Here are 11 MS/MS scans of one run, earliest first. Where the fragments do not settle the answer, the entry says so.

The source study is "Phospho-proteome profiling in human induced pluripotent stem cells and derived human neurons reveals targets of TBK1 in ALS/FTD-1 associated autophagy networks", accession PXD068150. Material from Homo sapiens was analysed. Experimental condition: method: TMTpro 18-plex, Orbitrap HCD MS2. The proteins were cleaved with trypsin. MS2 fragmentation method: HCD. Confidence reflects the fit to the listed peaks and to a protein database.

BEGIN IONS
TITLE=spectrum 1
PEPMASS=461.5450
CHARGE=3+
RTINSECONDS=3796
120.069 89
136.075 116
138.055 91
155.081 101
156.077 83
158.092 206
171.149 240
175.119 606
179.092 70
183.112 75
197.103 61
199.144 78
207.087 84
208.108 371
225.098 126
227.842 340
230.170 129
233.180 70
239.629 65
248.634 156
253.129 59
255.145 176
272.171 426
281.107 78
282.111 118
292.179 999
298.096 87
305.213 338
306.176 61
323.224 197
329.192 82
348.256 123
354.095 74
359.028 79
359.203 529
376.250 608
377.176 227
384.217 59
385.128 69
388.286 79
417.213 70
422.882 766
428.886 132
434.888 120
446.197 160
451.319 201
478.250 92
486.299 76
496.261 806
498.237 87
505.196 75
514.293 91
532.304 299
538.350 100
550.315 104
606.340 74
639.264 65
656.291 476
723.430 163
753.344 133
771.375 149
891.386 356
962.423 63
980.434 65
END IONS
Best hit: [TMTpro]-ASS[Phospho]PC[Carbamidomethyl]HSPR
Certainty: likely, 80%
Could also be: [TMTpro]-AS[Phospho]SPC[Carbamidomethyl]HSPR [long shot, 15%]
Taxon: Homo sapiens
Matched peaks for the leading candidate:
- 158.09: y1-NH3
- 175.12: y1
- 197.10: int(HS-CO)
- 207.09: int(HS-H2O)
- 225.10: int(HS)
- 239.63: y4-H2O(2+)
- 248.63: y4(2+)
- 255.15: y2-NH3
- 272.17: y2
- 298.10: int(C[Carbamidomethyl]H)
- 305.21: cleaved tag
- 348.26: a1
- 359.20: y3
- 376.25: b1
- 377.18: y6(2+)
- 385.13: int(C[Carbamidomethyl]HS)
- 428.89: p-H3PO4(3+)
- 478.25: y4-H2O
- 496.26: y4
- 532.30: b3-H3PO4
- 639.26: y5-NH3
- 656.29: y5
- 753.34: y6

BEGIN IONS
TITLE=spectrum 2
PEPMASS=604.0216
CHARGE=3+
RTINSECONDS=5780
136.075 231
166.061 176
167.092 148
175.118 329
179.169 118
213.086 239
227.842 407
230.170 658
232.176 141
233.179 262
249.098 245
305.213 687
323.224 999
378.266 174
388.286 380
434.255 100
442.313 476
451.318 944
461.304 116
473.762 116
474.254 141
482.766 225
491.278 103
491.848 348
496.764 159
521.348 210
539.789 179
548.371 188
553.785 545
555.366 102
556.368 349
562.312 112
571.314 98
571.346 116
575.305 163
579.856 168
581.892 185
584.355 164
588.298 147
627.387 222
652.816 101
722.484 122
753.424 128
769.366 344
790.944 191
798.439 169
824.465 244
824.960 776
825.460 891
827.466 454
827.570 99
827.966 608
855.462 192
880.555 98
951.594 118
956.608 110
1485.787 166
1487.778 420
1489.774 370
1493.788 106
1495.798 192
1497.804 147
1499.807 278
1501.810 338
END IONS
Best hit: [TMTpro]-GEYDASK[TMTpro]K[TMTpro]
Certainty: very likely, 85%
Modifications: a TMTpro tag on the N-terminus, a TMTpro tag on K7 and a TMTpro tag on K8; Formula: C62[13C]21H135N13[15N]6O24; Error: -1.3 ppm; Backbone bonds with an ion: 4 of 7; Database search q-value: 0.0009; Taxon: Homo sapiens; Stretches of unproven order: G1-E2, Y3-D4, A5-S6
Matched peaks:
- 136.08: Imm-Y
- 305.21: cleaved tag
- 442.31: y2(2+)
- 451.32: y1
- 491.28: b2
- 521.35: y4(2+)
- 769.37: b4

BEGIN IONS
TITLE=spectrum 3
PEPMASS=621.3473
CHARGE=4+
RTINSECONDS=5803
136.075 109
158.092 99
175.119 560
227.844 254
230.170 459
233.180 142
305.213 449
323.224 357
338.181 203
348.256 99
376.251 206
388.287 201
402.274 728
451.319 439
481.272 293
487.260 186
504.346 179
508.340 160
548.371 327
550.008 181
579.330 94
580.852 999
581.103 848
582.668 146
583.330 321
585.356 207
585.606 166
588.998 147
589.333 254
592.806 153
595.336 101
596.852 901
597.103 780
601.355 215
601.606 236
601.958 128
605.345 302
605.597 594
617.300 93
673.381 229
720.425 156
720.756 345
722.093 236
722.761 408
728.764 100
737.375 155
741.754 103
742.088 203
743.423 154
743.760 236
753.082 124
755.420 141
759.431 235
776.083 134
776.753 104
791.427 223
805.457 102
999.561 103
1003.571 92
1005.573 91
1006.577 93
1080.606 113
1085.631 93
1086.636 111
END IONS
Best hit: [TMTpro]-AM[Oxidation]VDSQQK[TMTpro]S[Phospho]PVK[TMTpro]R
Certainty: likely, 70%
Could also be: [TMTpro]-AM[Oxidation]VDS[Phospho]QQK[TMTpro]SPVK[TMTpro]R [long shot, 20%]
Taxon: Homo sapiens
Matched peaks for the leading candidate:
- 158.09: y1-NH3
- 175.12: y1
- 305.21: cleaved tag
- 348.26: a1
- 376.25: b1
- 402.27: y4(2+)
- 582.67: y9(3+)
- 596.85: p-H3PO4(4+)
- 597.10: p-H3PO4(4+)+i
- 605.35: p-CH4SO(4+)
- 605.60: p-CH4SO(4+)+i
- 673.38: b4-CH4SO
- 737.38: b4
- 791.43: b9-H3PO4(2+)

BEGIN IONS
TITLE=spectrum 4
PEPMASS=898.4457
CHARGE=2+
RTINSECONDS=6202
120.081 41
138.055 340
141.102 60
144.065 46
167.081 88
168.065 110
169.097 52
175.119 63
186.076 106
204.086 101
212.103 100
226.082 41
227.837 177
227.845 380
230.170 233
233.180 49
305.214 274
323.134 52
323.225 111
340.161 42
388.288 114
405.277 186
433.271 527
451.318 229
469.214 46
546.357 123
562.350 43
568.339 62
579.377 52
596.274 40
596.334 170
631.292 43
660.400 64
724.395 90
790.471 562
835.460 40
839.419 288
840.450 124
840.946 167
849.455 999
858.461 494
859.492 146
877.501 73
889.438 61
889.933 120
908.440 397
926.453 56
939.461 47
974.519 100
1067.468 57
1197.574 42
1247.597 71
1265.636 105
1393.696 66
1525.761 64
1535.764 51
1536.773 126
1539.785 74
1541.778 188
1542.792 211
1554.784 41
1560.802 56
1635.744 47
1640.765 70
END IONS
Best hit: [TMTpro]-QYQDS[Phospho]PNQK[TMTpro]
Certainty: near certain, 99%
Modifications: a TMTpro tag on the N-terminus, phosphorylation on S5 and a TMTpro tag on K9; Formula: C62[13C]14H121N16[15N]4O27P; Error: -1.7 ppm; Backbone bonds with an ion: 7 of 8; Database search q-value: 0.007; Taxon: Homo sapiens; Stretches of unproven order: P6-N7
Matched peaks:
- 212.10: int(PN)
- 305.21: cleaved tag
- 340.16: int(PNQ)
- 405.28: a1
- 433.27: b1
- 451.32: y1
- 562.35: y2-NH3
- 568.34: a2
- 579.38: y2
- 596.33: b2
- 724.40: b3
- 790.47: y4
- 839.42: b4
- 849.46: p-H3PO4(2+)
- 859.49: y5-H3PO4
- 889.44: p-H2O(2+)
- 889.93: p-NH3(2+)
- 908.44: b5-H3PO4
- 939.46: y5-H2O
- 974.52: y6-H3PO4
- 1247.60: b8-H3PO4
- 1265.64: y8-H3PO4

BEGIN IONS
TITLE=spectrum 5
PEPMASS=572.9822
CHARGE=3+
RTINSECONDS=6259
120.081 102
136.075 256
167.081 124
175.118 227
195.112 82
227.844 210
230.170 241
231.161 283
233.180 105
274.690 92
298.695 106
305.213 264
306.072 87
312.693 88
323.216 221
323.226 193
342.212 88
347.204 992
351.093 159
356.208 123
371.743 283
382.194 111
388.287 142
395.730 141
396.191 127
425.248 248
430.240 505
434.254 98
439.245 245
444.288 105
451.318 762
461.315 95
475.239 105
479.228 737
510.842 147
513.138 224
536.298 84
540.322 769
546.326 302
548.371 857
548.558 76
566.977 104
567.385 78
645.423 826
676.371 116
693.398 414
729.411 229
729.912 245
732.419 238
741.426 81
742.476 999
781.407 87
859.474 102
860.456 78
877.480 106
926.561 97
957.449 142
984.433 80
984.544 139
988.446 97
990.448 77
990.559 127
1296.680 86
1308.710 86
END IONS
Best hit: [TMTpro]-RYS[Phospho]PSPPPK[TMTpro]
Certainty: near certain, 99%
Modifications: a TMTpro tag on the N-terminus, phosphorylation on S3 and a TMTpro tag on K9; Formula: C63[13C]14H124N15[15N]4O22P; Error: -0.5 ppm; Backbone bonds with an ion: 7 of 8; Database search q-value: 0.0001; Taxon: Homo sapiens; Stretches of unproven order: P4-S5
Matched peaks:
- 136.08: Imm-Y
- 195.11: int(PP)
- 231.16: b1(2+)
- 274.69: y2(2+)
- 305.21: cleaved tag
- 312.69: b2(2+)
- 323.22: y3(2+)
- 347.20: b3-H3PO4(2+)
- 371.74: y4(2+)
- 395.73: b4-H3PO4(2+)
- 396.19: b3(2+)
- 439.25: b5-H3PO4(2+)
- 451.32: y1
- 461.32: b1
- 479.23: b5-H2O(2+)
- 536.30: b7-H3PO4(2+)
- 540.32: p-H3PO4(3+)
- 548.37: y2
- 566.98: p-H2O(3+)
- 645.42: y3
- 693.40: b3-H3PO4
- 742.48: y4
- 877.48: b5-H3PO4
- 926.56: y6
- 957.45: b5-H2O

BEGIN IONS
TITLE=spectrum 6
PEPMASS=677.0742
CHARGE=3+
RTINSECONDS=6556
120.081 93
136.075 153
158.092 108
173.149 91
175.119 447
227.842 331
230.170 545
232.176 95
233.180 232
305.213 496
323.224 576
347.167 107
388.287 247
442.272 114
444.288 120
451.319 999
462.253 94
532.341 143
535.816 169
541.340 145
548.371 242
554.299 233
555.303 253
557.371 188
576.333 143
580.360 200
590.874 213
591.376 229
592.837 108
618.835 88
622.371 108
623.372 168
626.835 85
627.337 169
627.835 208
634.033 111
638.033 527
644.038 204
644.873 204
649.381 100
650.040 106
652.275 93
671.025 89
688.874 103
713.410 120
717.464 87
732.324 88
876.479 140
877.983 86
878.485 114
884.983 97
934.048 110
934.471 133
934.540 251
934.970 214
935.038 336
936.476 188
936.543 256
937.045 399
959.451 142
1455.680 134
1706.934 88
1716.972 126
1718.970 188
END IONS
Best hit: [TMTpro]-NLVK[TMTpro]EEQEK[TMTpro]
Certainty: very likely, 90%
Modifications: a TMTpro tag on the N-terminus, a TMTpro tag on K4 and a TMTpro tag on K9; Formula: C71[13C]21H156N16[15N]6O27; Error: -1.4 ppm; Backbone bonds with an ion: 3 of 8; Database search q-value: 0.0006; Taxon: Homo sapiens; Stretches of unproven order: N1-L2, V3-Q7
Matched peaks:
- 305.21: cleaved tag
- 451.32: y1
- 532.34: b2
- 580.36: y2

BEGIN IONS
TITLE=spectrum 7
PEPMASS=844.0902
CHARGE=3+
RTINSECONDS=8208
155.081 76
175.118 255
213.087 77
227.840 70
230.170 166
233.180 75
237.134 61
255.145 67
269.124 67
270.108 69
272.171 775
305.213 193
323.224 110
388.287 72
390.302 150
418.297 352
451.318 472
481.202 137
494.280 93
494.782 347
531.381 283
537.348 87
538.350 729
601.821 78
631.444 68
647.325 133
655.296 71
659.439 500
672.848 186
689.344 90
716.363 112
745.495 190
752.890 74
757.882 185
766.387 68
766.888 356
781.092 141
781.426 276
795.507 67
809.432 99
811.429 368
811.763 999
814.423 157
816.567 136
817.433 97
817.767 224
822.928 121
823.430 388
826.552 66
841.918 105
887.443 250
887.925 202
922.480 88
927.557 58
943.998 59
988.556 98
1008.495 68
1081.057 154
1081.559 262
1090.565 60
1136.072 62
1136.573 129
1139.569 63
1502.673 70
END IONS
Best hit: [TMTpro]-LLQPGGGPDVGTGAPRPGC[Carbamidomethyl]S[Phospho]PR
Certainty: very likely, 90%
Modifications: a TMTpro tag on the N-terminus, carbamidomethylation on C19 and phosphorylation on S20; Formula: C98[13C]7H174N31[15N]2O35PS; Error: +0.1 ppm; Backbone bonds with an ion: 6 of 21; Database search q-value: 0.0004; Taxon: Homo sapiens; Stretches of unproven order: P4-G7, P8-S20
Matched peaks:
- 175.12: y1
- 255.15: y2-NH3
- 269.12: int(PGGG)
- 270.11: int(GPD)
- 272.17: y2
- 305.21: cleaved tag
- 390.30: a1
- 418.30: b1
- 481.20: int(PGGGPD)
- 531.38: b2
- 631.44: a3
- 647.33: y13-H3PO4(2+)
- 655.30: y6-H3PO4
- 659.44: b3
- 795.51: b5-H2O
- 811.43: p-H3PO4(3+)
- 811.76: p-H3PO4(3+)+i
- 927.56: b7
- 1081.06: b20-H3PO4(2+)
- 1081.56: b20-H3PO4(2+)+i

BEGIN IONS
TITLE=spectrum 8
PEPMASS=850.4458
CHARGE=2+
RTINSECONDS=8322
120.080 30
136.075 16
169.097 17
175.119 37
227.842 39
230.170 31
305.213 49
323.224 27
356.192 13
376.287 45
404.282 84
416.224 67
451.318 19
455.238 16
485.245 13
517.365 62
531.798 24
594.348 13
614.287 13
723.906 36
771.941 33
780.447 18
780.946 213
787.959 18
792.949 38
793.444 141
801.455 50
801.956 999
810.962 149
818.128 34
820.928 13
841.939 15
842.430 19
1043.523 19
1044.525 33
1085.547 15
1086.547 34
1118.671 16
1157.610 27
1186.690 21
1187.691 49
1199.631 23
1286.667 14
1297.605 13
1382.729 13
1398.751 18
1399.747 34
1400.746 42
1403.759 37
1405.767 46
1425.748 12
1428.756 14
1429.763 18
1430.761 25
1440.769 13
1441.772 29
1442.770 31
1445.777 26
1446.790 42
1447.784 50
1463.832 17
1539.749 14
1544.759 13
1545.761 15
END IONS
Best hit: [TMTpro]-VLPAFRES[Phospho]PSGR
Certainty: very likely, 90%
Modifications: a TMTpro tag on the N-terminus and phosphorylation on S8; Formula: C66[13C]7H120N19[15N]2O23P; Error: -0.5 ppm; Backbone bonds with an ion: 4 of 11; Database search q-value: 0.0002; Taxon: Homo sapiens; Stretches of unproven order: P3-S8, P9-G11
Matched peaks:
- 120.08: Imm-F
- 175.12: y1
- 305.21: cleaved tag
- 376.29: a1
- 404.28: b1
- 416.22: y4
- 485.25: y5-H3PO4
- 517.37: b2
- 614.29: y6-H3PO4
- 801.46: p-H3PO4(2+)
- 841.94: p-NH3(2+)
- 1085.55: y10-H3PO4
- 1186.69: b8-H3PO4

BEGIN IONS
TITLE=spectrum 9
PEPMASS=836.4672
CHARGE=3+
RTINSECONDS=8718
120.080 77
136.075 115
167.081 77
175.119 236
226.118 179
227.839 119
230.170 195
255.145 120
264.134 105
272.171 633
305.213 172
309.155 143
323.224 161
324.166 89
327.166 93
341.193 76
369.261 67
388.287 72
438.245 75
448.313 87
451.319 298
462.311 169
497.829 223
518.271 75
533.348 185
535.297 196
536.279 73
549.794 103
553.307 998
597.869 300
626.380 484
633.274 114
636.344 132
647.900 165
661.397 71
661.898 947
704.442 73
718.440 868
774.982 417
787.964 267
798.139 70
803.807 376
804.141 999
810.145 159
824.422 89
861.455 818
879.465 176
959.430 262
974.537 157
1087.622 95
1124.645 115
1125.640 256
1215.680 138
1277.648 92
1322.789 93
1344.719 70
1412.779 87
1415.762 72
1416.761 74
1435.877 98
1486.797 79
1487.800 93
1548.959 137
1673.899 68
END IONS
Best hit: [TMTpro]-K[TMTpro]SVAAEGALLPQTPPS[Phospho]PR
Certainty: very likely, 95%
Modifications: a TMTpro tag on the N-terminus, a TMTpro tag on K1 and phosphorylation on S16; Formula: C96[13C]14H186N25[15N]4O34P; Error: -0.3 ppm; Backbone bonds with an ion: 12 of 17; Taxon: Homo sapiens; Stretches of unproven order: S2-V3, P11-T13, P14-S16
Matched peaks:
- 175.12: y1
- 226.12: int(PQ)
- 255.15: y2-NH3
- 272.17: y2
- 305.21: cleaved tag
- 309.16: int(PQT-H2O)
- 327.17: int(PQT)
- 341.19: y3-H3PO4
- 369.26: b1(2+)
- 438.25: y4-H3PO4
- 462.31: b3(2+)
- 497.83: b4(2+)
- 533.35: b5(2+)
- 535.30: y5-H3PO4
- 597.87: b6(2+)
- 626.38: b7(2+)
- 633.27: y5
- 636.34: y6-H3PO4
- 661.90: b8(2+)
- 718.44: b9(2+)
- 774.98: b10(2+)
- 803.81: p-H3PO4(3+)
- 804.14: p-H3PO4(3+)+i
- 861.46: y8-H3PO4
- 959.43: y8
- 974.54: y9-H3PO4
- 1087.62: y10-H3PO4
- 1215.68: y12-H3PO4
- 1322.79: b8
- 1344.72: y13-H3PO4
- 1415.76: y14-H3PO4
- 1416.76: y14-H3PO4+i
- 1435.88: b9
- 1486.80: y15-H3PO4
- 1487.80: y15-H3PO4+i
- 1548.96: b10

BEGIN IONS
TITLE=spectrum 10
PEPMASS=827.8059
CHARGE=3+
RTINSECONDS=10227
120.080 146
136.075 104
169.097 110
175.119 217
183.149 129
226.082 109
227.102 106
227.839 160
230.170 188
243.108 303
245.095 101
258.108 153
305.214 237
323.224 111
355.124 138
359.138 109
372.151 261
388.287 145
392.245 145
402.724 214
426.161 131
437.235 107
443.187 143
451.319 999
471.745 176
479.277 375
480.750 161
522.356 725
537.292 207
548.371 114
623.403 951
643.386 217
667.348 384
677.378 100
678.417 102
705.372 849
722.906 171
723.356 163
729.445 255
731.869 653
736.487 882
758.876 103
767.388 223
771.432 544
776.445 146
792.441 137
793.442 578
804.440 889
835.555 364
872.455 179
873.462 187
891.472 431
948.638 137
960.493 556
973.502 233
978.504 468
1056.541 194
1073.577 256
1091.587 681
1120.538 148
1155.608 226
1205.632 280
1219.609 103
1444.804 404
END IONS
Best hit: [TMTpro]-SSPEVSSINQEALVLTAK[TMTpro]
Certainty: near certain, 99%
Modifications: a TMTpro tag on the N-terminus and a TMTpro tag on K18; Formula: C96[13C]14H187N23[15N]4O36; Error: -1.0 ppm; Backbone bonds with an ion: 14 of 17; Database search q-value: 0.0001; Taxon: Homo sapiens; Stretches of unproven order: P3-E4, Q10-A12
Matched peaks:
- 227.10: int(PE)
- 243.11: int(NQ)
- 258.11: int(QE)
- 305.21: cleaved tag
- 372.15: int(NQE)
- 392.25: b1
- 443.19: int(NQEA)
- 451.32: y1
- 479.28: b2
- 522.36: y2
- 623.40: y3
- 677.38: a4
- 705.37: b4
- 736.49: y4
- 776.45: a5
- 804.44: b5
- 835.56: y5
- 873.46: b6-H2O
- 891.47: b6
- 948.64: y6
- 960.49: b7-H2O
- 978.50: b7
- 1073.58: b8-H2O
- 1091.59: b8
- 1205.63: b9

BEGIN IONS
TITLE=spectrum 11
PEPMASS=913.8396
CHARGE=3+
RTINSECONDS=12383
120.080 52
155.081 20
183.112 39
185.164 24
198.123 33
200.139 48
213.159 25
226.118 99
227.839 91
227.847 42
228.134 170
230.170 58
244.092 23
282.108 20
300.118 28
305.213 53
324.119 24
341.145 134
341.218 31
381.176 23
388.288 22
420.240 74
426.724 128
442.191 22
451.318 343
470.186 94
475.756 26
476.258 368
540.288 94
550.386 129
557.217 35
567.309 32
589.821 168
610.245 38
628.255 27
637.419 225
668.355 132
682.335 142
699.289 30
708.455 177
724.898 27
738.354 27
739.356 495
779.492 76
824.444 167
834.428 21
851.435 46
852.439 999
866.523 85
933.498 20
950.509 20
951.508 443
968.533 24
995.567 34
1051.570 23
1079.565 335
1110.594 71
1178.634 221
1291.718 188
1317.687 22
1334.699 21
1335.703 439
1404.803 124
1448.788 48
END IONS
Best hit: [TMTpro]-DFDGLVQVIIPQDESAASVK[TMTpro]
Certainty: near certain, 99%
Modifications: a TMTpro tag on the N-terminus and a TMTpro tag on K20; Formula: C110[13C]14H201N25[15N]4O39; Error: -0.7 ppm; Backbone bonds with an ion: 18 of 19; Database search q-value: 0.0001; Taxon: Homo sapiens; Stretches of unproven order: P11-Q12
Matched peaks:
- 120.08: Imm-F
- 185.16: int(LV-CO)
- 198.12: int(PQ-CO)
- 200.14: int(VQ-CO)
- 213.16: int(LV)
- 226.12: int(PQ)
- 228.13: int(VQ)
- 244.09: int(QD)
- 305.21: cleaved tag
- 341.15: int(PQD)
- 341.22: int(LVQ)
- 420.24: b1
- 451.32: y1
- 470.19: int(PQDE)
- 550.39: y2
- 557.22: int(PQDES)
- 567.31: b2
- 628.26: int(PQDESA)
- 637.42: y3
- 668.36: y10(2+)
- 682.34: b3
- 708.46: y4
- 724.90: y11(2+)
- 739.36: b4
- 779.49: y5
- 824.44: a5
- 834.43: b5-H2O
- 852.44: b5
- 866.52: y6
- 933.50: b6-H2O
- 951.51: b6
- 995.57: y7
- 1051.57: a7
- 1079.57: b7
- 1110.59: y8
- 1178.63: b8
- 1291.72: b9
- 1317.69: y10-H2O
- 1335.70: y10
- 1404.80: b10
- 1448.79: y11